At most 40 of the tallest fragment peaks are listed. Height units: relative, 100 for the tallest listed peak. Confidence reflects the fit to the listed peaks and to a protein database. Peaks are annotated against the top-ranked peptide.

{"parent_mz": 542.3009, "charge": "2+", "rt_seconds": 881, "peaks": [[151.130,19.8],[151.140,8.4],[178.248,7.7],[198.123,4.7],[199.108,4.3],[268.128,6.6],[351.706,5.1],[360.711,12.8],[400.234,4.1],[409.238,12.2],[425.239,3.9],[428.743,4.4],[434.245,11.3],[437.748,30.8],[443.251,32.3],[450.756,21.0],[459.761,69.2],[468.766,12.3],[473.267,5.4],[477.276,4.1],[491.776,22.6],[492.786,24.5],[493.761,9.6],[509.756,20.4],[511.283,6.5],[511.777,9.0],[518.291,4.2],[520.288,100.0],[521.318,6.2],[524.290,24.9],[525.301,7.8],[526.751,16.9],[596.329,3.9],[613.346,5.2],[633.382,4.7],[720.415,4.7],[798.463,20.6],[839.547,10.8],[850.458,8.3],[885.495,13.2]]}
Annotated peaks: 613.346 is y4; 798.463 is y6 +GK; 885.495 is y7 +S; 443.251 is y7++; 491.776 is y8++ +P; 199.108 is b2 +TP; 459.761 is b8++; 434.245 is y7-H2O++; 268.128 is b3-H2O; 450.756 is b8-H2O++
ID: TPSGKRYKF
How sure: 99%
Calculated monoisotopic mass: 1082.5873 Da
Intensity explained: 34%
Protein match: Lymphocyte-specific protein 1 (LSP1, P33241)
Neutral mass: 1082.587 Da
Residues whose order the peaks leave open: G4-K5, R6-K8

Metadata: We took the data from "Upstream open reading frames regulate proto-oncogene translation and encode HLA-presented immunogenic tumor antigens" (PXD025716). The sample is from Homo sapiens. The sample: material: CD34-enriched hematopoietic progenitor cells from mobilized blood; clinical group: benign (no hematological malignancy); extract: HLA class I peptides (W6/32 immunoaffinity); method: nano-LC-MS/MS, Orbitrap Fusion Lumos, CID, positive. Keep in mind that nobody digested this sample with a protease before measuring it. The technique used to fragment the peptides was CID.